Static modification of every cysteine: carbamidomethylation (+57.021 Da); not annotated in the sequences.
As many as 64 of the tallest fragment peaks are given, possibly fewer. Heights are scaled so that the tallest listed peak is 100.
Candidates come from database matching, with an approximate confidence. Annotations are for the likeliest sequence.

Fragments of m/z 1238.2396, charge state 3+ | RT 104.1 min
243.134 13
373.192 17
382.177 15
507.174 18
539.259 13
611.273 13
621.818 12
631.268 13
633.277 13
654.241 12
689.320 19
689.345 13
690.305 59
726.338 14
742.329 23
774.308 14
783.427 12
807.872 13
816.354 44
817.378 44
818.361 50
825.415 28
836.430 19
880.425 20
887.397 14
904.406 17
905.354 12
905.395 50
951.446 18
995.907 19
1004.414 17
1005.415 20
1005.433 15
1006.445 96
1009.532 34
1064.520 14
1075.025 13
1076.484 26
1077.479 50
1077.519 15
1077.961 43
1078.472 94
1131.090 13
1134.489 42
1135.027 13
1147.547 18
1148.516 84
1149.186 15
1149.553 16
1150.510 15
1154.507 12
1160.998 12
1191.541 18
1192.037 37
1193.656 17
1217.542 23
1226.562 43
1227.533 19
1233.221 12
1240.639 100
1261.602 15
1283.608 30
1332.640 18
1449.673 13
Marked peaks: 633.28 y5 | 690.31 y6 | 818.36 y7 | 905.40 y8 | 1006.45 y9 | 1077.48 y10 | 1148.52 y11 | 1261.60 y12 | 1332.64 y13 | 382.18 b3 | 816.35 b7 | 887.40 b8 | 507.17 internal DFDE
Sequence: YAFATFDANNDGTIDFDEFLLAIAATSQGDLDDR
Probability: 90%
Runners-up: -
Theoretical neutral mass: 3711.6853 Da
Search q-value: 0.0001
Precursor neutral mass: 3711.697 Da

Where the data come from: The sample analysed here came from Adineta vaga. Sample conditions: material: whole animal soluble protein extract. The protease used was trypsin. Run on timsTOF Pro.